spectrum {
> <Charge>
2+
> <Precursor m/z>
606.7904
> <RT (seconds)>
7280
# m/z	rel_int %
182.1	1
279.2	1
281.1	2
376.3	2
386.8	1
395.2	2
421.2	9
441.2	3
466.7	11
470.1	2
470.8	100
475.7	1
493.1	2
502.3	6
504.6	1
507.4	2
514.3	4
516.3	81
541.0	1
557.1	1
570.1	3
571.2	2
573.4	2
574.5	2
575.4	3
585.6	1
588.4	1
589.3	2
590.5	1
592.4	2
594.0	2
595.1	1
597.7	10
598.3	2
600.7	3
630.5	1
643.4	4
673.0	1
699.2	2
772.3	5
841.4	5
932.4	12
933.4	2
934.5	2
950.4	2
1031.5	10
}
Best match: (tmt)-NAVEEC(cam)VY
How sure: highly likely, 85%
Close rivals: something else [less likely, 15%]
Mods: a TMT 6/10/11-plex tag on the N-terminus and carbamidomethylation on C6
Theoretical neutral mass: 1211.5695 Da
Precursor mass error: -2.7 ppm
Matched intensity: 18%
Protein: Heat shock protein 105 kDa (Hsph1, Q66HA8)
Species: Rattus norvegicus
Order not fixed by the main ion series: N1-V3
Ion assignments:
m/z 932.4: b6+
m/z 597.7: parent-H2O++
m/z 1031.5: b7+
m/z 772.3: b5+
m/z 643.4: b4+
m/z 514.3: b3+
m/z 570.1: y4+
m/z 441.2: y3+
m/z 699.2: y5+
m/z 281.1: y2+
m/z 933.4: b6+ isotope
m/z 182.1: y1+

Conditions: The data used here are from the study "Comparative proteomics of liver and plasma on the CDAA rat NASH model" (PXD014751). The specimen is from Rattus norvegicus. Conditions of this sample: strain: Han Wistar (RjHan:WI); time: 12 weeks on diet; diet: CDAA and CSAA animals mixed in one TMT plex. Cleavage enzyme: trypsin. Mass spectrometer: Orbitrap Fusion Lumos. Fragmentation method: CID. MS2 resolution: low (0.5 m/z tolerance).